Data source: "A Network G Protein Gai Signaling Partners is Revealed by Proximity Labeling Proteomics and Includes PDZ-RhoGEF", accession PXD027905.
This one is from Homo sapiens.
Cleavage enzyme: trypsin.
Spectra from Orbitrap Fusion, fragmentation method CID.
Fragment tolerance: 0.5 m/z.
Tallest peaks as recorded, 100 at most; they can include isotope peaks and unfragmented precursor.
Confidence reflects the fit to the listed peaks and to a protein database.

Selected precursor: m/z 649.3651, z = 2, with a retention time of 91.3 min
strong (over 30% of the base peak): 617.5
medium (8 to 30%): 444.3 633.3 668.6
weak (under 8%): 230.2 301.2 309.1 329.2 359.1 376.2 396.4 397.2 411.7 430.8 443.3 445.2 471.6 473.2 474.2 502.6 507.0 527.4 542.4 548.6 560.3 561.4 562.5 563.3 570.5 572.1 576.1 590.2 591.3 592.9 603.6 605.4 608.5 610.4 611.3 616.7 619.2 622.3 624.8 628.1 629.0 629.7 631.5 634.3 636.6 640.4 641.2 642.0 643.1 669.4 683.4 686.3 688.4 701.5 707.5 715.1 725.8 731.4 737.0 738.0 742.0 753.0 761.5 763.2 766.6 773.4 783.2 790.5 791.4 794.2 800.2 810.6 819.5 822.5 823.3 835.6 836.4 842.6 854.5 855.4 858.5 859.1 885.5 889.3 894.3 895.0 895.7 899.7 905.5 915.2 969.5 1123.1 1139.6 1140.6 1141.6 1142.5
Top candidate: (tmt)-VDM(ox)PSFK(tmt), probability 90%
Chemical formula: C53[13C]8H98N10[15N]2O16S
Theoretical neutral mass: 1296.7154 Da
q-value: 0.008
Species: Homo sapiens
Order not shown by the fragments: V1-D2, S5-K7
Peak identities:
610.4: y3
707.5: y4
854.5: y5
444.3: b2
591.3: b3
640.4: precursor-H2O++
445.2: b2 isotope
611.3: y3 isotope
855.4: y5 isotope